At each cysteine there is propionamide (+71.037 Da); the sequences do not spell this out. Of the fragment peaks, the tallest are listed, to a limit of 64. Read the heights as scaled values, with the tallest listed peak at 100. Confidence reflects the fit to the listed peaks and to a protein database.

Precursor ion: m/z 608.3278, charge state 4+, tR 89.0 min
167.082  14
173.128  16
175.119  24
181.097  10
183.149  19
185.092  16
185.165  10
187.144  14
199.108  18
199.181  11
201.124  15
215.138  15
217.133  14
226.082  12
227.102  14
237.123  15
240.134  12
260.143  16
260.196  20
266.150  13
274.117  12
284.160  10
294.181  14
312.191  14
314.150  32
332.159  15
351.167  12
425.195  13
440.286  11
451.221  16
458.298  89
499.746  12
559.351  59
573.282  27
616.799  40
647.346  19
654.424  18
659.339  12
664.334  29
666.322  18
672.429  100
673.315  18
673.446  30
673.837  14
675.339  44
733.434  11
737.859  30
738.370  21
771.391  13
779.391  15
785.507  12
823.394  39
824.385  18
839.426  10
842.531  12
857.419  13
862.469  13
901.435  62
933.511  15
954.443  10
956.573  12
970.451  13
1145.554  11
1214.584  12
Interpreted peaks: 173.128 (int. SI-CO), 181.097 (int. TP-H2O), 187.144 (int. LT-CO), 199.108 (int. TP), 201.124 (int. SI), 215.138 (int. LT), 227.102 (int. PE), 260.143 (a2), 260.196 (y2), 294.181 (int. LTP-H2O), 312.191 (int. LTP), 314.150 (int. PFS-H2O), 332.159 (int. PFS), 425.195 (b3), 440.286 (y4-H2O), 451.221 (b7 2+), 458.298 (y4), 499.746 (b8 2+), 559.351 (y5), 573.282 (b9 2+), 616.799 (b10 2+), 647.346 (a5), 654.424 (y6-H2O), 664.334 (b11-H2O 2+), 672.429 (y6), 675.339 (b5), 737.859 (b12 2+), 785.507 (y7), 823.394 (b14 2+), 842.531 (y8), 901.435 (b7), 956.573 (y9), 1145.554 (b9), 1214.584 (b10-H2O)
Top hit: CIHLHPEPFSIENGLLTPTLK
Confidence: almost certain
Theoretical neutral mass: 2429.2777 Da | Error: +1.8 ppm | Matched intensity: 67% | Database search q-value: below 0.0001 | Taxon: Bos taurus | Precursor neutral mass: 2429.282 Da

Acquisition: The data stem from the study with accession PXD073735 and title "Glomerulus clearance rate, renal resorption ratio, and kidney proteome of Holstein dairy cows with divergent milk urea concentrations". The sample comes from Bos taurus. Recorded for this sample: strain: German Holstein; material: kidney cortex and medulla; medium: total mixed ration, 15% crude protein. Proteins were subjected to digestion with trypsin. MS used: Q Exactive HF.